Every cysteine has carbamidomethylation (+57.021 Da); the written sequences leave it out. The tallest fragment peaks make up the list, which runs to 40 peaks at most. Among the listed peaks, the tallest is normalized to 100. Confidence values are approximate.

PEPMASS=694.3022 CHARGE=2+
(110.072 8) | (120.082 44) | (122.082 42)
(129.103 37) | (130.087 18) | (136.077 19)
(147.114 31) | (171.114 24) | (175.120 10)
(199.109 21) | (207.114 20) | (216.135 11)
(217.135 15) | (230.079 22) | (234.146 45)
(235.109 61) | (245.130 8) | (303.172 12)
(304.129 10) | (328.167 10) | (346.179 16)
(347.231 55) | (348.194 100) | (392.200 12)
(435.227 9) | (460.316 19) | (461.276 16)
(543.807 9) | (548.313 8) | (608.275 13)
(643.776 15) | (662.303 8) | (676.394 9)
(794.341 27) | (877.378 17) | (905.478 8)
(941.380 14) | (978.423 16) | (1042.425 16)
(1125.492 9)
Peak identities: 120.082 imm F, 129.103 y(1)-18, 147.114 y(1), 794.341 y(7), 171.114 a(2), 199.109 b(2), 130.087 y(1)-17, 877.378 y(8)-64, 346.179 b(3), 1042.425 y(9), 978.423 y(9)-64, 643.776 y(11)^2, 941.380 y(8), 608.275 y(5), 392.200 y(3), 328.167 b(3)-18, 1125.492 y(10)-64, 662.303 precursor-64^2
Peptide call: TPFTM(ox)GETDNMK (confidence 99%)
Mods: oxidation on M5; Elemental formula: C57H90N14O22S2; Theoretical neutral mass: 1386.5796 Da; Error: +7.4 ppm; Intensity explained: 40%; Neutral mass: 1386.590 Da; Residues whose order the peaks leave open: G6-E7, T8-D9, N10-M11

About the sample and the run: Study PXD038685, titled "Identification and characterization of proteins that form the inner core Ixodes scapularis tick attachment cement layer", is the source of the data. The study covers Ixodes scapularis and Oryctolagus cuniculus. Sample details: extract: urea protein extract, trypsin digest. Digestion of the proteins employed trypsin. Acquisition instrument: Q Exactive HF.